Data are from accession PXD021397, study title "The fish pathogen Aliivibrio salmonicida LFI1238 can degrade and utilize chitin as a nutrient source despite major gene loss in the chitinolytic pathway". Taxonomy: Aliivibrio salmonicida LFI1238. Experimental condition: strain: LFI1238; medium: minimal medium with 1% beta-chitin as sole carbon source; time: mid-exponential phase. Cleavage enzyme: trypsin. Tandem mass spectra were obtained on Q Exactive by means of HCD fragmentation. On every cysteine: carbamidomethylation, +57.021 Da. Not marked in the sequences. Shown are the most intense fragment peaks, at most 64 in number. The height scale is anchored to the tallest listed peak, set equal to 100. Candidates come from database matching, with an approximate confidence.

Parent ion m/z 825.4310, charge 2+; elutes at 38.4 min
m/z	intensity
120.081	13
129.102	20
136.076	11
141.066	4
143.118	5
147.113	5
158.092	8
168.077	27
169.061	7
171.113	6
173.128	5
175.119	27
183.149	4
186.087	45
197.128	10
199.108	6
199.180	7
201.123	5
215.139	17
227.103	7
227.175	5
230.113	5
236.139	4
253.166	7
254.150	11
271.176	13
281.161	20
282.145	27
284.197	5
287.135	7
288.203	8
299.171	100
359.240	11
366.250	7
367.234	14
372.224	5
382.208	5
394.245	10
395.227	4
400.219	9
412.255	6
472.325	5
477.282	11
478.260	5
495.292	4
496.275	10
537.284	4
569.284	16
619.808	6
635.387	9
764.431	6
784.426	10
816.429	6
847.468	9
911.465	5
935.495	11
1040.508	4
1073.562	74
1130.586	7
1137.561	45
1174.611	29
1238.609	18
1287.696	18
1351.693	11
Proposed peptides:
* QGIITPEM(+15.99)EYIAIR	0.99
Chemical formula: C73H120N18O23S
Theoretical neutral mass: 1648.8494 Da
Error: -1.2 ppm
Cleavages seen: 12 of 13
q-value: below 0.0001
Species: Aliivibrio salmonicida
Order not shown by the fragments: Q1-G2
Peaks accounted for: 175.119 (y1); 288.203 (y2); 359.240 (y3); 472.325 (y4); 635.387 (y5); 764.431 (y6); 911.465 (y7); 1040.508 (y8); 1137.561 (y9); 569.284 (y9^2+); 1238.609 (y10); 619.808 (y10^2+); 1351.693 (y11); 186.087 (b2); 299.171 (b3); 412.255 (b4); 847.468 (y7-CH4SO); 1073.562 (y9-CH4SO); 537.284 (y9-CH4SO^2+); 1174.611 (y10-CH4SO); 1287.696 (y11-CH4SO); 168.077 (b2-H2O); 169.061 (b2-NH3); 281.161 (b3-H2O); 282.145 (b3-NH3); 394.245 (b4-H2O); 395.227 (b4-NH3); 495.292 (b5-H2O); 496.275 (b5-NH3); 158.092 (a2); 271.176 (a3); 816.429 (precursor-H2O^2+); 143.118 (internal-GI-CO); 171.113 (internal-GI); 197.128 (internal-IT-H2O); 199.108 (internal-TP); 199.180 (internal-II-CO); 215.139 (internal-IT); 227.103 (internal-PE); 227.175 (internal-II); 284.197 (internal-GII); 136.076 (Imm-Y)